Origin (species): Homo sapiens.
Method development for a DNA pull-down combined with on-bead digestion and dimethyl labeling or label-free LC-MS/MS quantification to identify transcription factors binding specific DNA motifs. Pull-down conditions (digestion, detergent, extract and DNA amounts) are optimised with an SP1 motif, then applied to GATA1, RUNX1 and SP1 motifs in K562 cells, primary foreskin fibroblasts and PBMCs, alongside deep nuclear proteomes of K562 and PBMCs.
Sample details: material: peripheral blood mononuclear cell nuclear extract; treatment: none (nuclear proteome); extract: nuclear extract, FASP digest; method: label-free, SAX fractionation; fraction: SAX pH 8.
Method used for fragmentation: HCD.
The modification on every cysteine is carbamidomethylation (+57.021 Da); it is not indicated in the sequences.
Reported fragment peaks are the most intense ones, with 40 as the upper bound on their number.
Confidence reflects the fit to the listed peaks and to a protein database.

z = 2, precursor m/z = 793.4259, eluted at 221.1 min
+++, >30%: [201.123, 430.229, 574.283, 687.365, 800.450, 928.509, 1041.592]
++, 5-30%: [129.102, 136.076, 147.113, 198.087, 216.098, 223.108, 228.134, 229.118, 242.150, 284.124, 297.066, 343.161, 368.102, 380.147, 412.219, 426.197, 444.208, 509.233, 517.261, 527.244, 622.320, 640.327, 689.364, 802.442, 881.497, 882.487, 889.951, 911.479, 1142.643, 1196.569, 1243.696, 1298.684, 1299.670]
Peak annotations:
y1-H2O 129.102
y1 147.113
int(NT-H2O) 198.087
a2 201.123
int(NT) 216.098
int(IN) 228.134
b2 229.118
int(LQ) 242.150
int(PGE) 284.124
b3 343.161
y4-H2O 412.219
b4-H2O 426.197
y4 430.229
b4 444.208
y5 517.261
b5-H2O 527.244
y6 574.283
b6-H2O 640.327
y7 687.365
y8 800.450
y9-NH3 911.479
y9 928.509
y10 1041.592
y11 1142.643
y12 1243.696
Possible peptides:
  DINTTLQILGSPGEK	confident
Modifications: none
Formula: C68H116N18O25
Intensity explained: 81%
From protein: Exportin-4 (XPO4, Q9C0E2)
Position in protein: 577-591
Organism: Homo sapiens
Precursor neutral mass: 1584.837 Da